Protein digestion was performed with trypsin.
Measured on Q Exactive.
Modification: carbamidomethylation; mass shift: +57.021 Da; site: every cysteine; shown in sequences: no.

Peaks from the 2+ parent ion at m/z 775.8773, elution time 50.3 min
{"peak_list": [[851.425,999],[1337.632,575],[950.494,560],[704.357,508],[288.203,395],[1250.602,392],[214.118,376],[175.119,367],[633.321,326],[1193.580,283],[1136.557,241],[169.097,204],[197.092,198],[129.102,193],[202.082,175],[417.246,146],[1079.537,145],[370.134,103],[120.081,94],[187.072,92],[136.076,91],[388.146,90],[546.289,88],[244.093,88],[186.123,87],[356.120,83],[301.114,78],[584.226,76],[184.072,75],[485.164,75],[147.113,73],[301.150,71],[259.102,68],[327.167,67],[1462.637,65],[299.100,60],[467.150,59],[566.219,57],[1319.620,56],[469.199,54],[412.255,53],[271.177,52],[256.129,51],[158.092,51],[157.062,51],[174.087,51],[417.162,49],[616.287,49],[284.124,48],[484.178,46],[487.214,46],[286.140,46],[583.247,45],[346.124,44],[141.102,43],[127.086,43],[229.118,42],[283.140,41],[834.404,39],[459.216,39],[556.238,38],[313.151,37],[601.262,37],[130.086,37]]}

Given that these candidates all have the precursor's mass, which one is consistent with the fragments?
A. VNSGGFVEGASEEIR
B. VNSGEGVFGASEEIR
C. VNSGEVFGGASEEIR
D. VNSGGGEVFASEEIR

D, sequence VNSGGGEVFASEEIR. b and y ions with a match: 12 for A, 12 for B, 12 for C and 16 for D.

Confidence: 0.99
Fragment annotation:
* 120.081 = F immonium
* 158.092 = y1-NH3
* 174.087 = int(NS-CO)
* 175.119 = y1
* 184.072 = int(NS-H2O)
* 186.123 = a2
* 187.072 = int(GE)
* 197.092 = b2-NH3
* 202.082 = int(NS)
* 214.118 = b2
* 229.118 = int(EV)
* 244.093 = int(GGE)
* 259.102 = int(NSG)
* 271.177 = y2-NH3
* 283.140 = b3-H2O
* 284.124 = b3-NH3
* 286.140 = int(GEV)
* 288.203 = y2
* 301.114 = int(GGGE)
* 301.150 = b3
* 346.124 = int(SEE)
* 417.162 = int(ASEE)
* 417.246 = y3
* 546.289 = y4
* 583.247 = b7-H2O
* 584.226 = b7-NH3
* 601.262 = b7
* 633.321 = y5
* 704.357 = y6
* 834.404 = y7-NH3
* 851.425 = y7
* 950.494 = y8
* 1079.537 = y9
* 1136.557 = y10
* 1193.580 = y11
* 1250.602 = y12
* 1319.620 = y13-H2O
* 1337.632 = y13